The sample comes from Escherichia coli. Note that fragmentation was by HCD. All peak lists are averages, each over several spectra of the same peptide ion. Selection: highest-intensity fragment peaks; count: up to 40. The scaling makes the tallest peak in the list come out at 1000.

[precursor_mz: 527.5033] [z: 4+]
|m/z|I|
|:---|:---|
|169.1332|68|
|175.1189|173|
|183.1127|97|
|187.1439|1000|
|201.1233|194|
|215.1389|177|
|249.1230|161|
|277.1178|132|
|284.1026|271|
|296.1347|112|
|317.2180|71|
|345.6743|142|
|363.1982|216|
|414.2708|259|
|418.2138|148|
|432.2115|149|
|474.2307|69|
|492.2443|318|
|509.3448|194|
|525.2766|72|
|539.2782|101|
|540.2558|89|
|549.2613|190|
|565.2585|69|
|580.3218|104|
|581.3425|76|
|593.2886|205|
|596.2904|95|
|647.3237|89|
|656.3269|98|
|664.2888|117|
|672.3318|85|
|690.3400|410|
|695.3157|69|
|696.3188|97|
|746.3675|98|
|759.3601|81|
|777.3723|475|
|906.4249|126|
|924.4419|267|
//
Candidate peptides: {"TLTGH[+42.0106]LAM[+15.9949]YHFSPTETSR": "85%"}
Calculated mass: 2105.9840 Da
Share of listed intensity explained: 54%
Backbone bonds with an ion: 8 of 17
From protein: UDP-N-acetylglucosamine 2-epimerase (wecB, P27828)
Species: Escherichia coli
Assignments: 175.1189 -> y1+, 187.1439 -> a2+, 215.1389 -> b2+, 345.6743 -> y6++, 363.1982 -> y3+, 474.2307 -> y4-H2O+, 492.2443 -> y4+, 593.2886 -> y5+, 672.3318 -> y6-H2O+, 690.3400 -> y6+, 759.3601 -> y7-H2O+, 777.3723 -> y7+, 906.4249 -> y8-H2O+, 924.4419 -> y8+